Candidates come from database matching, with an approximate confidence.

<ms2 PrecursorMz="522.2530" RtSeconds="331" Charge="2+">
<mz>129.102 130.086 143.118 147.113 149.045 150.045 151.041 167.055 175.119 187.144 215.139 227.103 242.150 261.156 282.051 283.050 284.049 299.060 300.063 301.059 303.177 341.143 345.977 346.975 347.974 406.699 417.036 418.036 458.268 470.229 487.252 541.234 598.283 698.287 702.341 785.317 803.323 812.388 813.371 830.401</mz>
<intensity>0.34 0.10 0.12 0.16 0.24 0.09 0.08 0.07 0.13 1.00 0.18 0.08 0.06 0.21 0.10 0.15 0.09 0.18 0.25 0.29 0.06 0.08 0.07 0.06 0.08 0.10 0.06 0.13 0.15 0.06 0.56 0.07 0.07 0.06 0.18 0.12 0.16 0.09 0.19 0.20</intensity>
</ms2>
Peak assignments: y1 = 147.113 | y1-H2O = 129.102 | y1-NH3 = 130.086
Call: QTSTAASYSK, toss-up, 60% / other, toss-up, 40%
Measured neutral mass: 1042.491 Da

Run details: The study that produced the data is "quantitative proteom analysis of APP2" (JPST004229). This sample is of Arabidopsis thaliana origin. The protein sample was treated with trypsin for digestion. Instrument: Orbitrap Exploris 480; fragmentation: HCD.